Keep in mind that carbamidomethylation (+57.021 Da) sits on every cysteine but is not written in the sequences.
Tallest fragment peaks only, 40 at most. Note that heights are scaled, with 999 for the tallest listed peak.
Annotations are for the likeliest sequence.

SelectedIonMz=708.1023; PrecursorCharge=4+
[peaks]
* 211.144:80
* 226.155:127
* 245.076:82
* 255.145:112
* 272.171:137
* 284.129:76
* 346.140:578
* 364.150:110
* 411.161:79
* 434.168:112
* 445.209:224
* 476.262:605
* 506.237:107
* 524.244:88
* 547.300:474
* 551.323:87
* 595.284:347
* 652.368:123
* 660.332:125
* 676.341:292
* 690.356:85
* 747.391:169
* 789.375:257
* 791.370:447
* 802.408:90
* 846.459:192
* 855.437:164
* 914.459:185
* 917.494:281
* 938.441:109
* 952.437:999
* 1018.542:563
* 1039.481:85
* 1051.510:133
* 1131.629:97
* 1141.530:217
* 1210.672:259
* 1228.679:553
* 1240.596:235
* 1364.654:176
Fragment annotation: y4 = 476.262 | int. TFD-18 = 346.140 | y5 = 547.300 | y7 = 791.370 | b6 = 595.284 | y6 = 676.341 | b12 = 1240.596 | b11 = 1141.530 | y12 = 1364.654 | b8 = 855.437 | y2 = 272.171 | int. PK = 226.155 | int. PKPVET = 652.368 | int. FGND = 434.168 | y2-17 = 255.145 | int. TFD = 364.150 | y8 = 938.441 | b5-18 = 506.237 | b5 = 524.244 | int. PKPVE = 551.323 | y9 = 1039.481 | b7-18 = 690.356 | int. DE = 245.076 | b4 = 411.161
Top hit: ADHSIAIFGNDVPKPVETFDEAGFPR
ID confidence: almost certain, 99%
Close rivals: none found
Mods: none | Chemical formula: C128H189N33O40 | Calculated mass: 2828.3770 Da | Mass error: +1.1 ppm | Explained intensity: 54% | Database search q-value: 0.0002 | Organism: Sordaria macrospora

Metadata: The origin of the sample is Sordaria macrospora. Conditions of this sample: material: mycelium; medium: biomalt maize medium (BMM), liquid; time: 3 days growth; extract: anti-TagRFP-T pulldown, in-gel tryptic digest. The peptides result from digestion with trypsin. Tandem mass spectra were obtained on Q Exactive HF. Fragment m/z values are singly charged equivalents where a charge could be assigned, and as recorded otherwise.